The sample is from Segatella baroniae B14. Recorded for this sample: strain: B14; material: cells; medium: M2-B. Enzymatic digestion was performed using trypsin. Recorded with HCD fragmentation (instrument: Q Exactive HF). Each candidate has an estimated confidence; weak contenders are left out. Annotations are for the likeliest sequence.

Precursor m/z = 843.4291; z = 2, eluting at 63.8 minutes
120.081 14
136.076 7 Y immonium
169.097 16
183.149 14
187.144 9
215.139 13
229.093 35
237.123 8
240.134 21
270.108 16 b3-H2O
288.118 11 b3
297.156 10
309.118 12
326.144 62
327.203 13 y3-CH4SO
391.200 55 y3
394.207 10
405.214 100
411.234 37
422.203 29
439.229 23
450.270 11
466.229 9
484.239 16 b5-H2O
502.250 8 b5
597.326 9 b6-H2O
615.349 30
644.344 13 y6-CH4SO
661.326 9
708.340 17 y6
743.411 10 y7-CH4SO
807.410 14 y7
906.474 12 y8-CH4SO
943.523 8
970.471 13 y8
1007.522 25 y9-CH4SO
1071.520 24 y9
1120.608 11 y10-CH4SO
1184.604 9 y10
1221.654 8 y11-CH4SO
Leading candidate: GTELTITYVGM[Oxidation]IPM[Oxidation]K (confidence 99%)
Mods: oxidation on M11 and oxidation on M14
Formula: C74H124N16O24S2
Cleavages seen: 7 of 14
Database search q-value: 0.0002
From protein: Outer membrane protein (PBR_0332, D8DXY3)
Species: Segatella baroniae
Observed mass: 1684.844 Da
Residues the ladder does not order: G1-E3, L4-T5, G10-I12, P13-K15